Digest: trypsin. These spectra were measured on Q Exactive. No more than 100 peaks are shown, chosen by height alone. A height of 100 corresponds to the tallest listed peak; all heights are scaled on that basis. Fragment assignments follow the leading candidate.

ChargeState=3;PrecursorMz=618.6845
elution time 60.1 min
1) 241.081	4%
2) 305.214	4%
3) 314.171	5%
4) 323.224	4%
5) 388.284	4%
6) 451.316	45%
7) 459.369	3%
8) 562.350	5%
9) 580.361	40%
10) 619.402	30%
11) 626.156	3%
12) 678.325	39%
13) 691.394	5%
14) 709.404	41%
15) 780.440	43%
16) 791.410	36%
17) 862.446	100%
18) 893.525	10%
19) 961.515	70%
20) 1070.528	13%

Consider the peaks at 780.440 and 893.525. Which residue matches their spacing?
Subtraction gives 113.085, which matches the residue mass of leucine or isoleucine (L/I) (113.084).

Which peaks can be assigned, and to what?
ion	m/z
whole tag	305.21
internal LAE	314.17
y1	451.32
y2-H2O	562.35
y2	580.36
b3	678.33
y3-H2O	691.39
y3	709.40
y4	780.44
b4	791.41
b5	862.45
y5	893.53
b6	961.52

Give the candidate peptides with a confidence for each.
[+304.2071]-EEDIAVLAEEK[+304.2071] (prob. 0.99)